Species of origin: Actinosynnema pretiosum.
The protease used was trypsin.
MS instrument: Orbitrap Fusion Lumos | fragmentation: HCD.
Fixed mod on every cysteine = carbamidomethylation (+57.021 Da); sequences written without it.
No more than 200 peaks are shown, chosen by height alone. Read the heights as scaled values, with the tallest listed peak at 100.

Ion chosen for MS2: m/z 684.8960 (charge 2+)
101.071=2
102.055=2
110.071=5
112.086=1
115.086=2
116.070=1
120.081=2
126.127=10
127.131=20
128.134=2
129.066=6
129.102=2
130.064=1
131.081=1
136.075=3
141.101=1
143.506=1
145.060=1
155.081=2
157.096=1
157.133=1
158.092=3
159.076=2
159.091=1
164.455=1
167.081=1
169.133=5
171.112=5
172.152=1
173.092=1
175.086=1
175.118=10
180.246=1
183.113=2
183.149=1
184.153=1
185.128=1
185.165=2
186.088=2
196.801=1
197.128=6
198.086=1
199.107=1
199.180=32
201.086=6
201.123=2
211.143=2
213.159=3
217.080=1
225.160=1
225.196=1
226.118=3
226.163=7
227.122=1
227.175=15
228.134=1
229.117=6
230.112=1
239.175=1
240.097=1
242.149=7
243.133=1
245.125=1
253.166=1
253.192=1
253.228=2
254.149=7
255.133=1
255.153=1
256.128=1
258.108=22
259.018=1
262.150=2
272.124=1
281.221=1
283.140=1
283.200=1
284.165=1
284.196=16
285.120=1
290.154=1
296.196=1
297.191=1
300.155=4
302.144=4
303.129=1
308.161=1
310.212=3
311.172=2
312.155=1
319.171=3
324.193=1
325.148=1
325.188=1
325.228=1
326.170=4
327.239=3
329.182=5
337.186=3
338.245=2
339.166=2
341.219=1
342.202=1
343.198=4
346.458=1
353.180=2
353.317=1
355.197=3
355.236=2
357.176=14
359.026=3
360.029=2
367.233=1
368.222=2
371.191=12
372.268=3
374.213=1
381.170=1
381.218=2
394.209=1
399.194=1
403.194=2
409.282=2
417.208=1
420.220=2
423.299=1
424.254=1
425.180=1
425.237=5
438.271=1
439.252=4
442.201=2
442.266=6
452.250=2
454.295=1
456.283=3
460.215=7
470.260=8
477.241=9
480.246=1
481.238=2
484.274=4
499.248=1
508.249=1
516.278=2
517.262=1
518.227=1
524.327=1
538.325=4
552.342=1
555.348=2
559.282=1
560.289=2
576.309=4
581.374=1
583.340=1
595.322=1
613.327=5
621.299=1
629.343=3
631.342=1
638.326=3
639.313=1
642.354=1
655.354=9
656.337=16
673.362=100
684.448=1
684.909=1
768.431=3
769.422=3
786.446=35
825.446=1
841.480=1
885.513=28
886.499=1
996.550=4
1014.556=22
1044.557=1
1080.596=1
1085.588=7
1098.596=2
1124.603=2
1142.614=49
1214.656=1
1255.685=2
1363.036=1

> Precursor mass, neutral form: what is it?
Subtract 1.00728 from the m/z and multiply the result by 2: 1367.777 Da.

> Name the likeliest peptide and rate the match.
LLGAEVIPVGTGSR - 99%

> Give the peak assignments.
{"101.07": "int. GA-CO", "102.06": "immonium E", "112.09": "immonium R-NH3", "129.07": "int. GA", "129.10": "int. VG-CO", "131.08": "int. GT-CO", "145.06": "int. GS", "157.10": "int. VG", "158.09": "y1-NH3", "159.08": "int. GT", "169.13": "int. PV-CO", "171.11": "int. LG", "173.09": "int. AE-CO", "175.12": "y1", "183.15": "int. IP-CO", "185.17": "int. VI-CO", "197.13": "int. PV", "199.18": "a2", "201.09": "int. AE", "201.12": "int. EV-CO", "211.14": "int. IP", "213.16": "int. VI", "227.18": "b2", "229.12": "int. EV", "240.10": "int. GAE-H2O", "242.15": "int. LGA", "245.13": "y2-NH3", "254.15": "int. PVG", "255.15": "int. PVG 13C", "258.11": "int. GAE", "262.15": "y2", "284.20": "b3", "300.16": "int. AEV", "302.14": "y3-NH3", "303.13": "int. GTGS", "310.21": "int. VIP", "319.17": "y3", "324.19": "int. EVI-H2O", "327.24": "a4", "337.19": "y7(2+)", "342.20": "int. EVI", "355.20": "int. PVGT", "355.24": "b4", "357.18": "int. GAEV", "367.23": "int. IPVG", "371.19": "int. LGAE", "403.19": "y4-NH3", "409.28": "int. VIPV", "420.22": "y4", "439.25": "int. EVIP", "456.28": "a5", "460.22": "y5-NH3", "477.24": "y5", "484.27": "b5", "499.25": "int. PVGTGS", "555.35": "a6", "559.28": "y6-NH3", "576.31": "y6", "583.34": "b6", "655.35": "y7-H2O", "656.34": "y7-NH3", "673.36": "y7", "768.43": "y8-H2O", "769.42": "y8-NH3", "786.45": "y8", "885.51": "y9", "996.55": "y10-H2O", "1014.56": "y10", "1085.59": "y11", "1124.60": "y12-H2O", "1142.61": "y12"}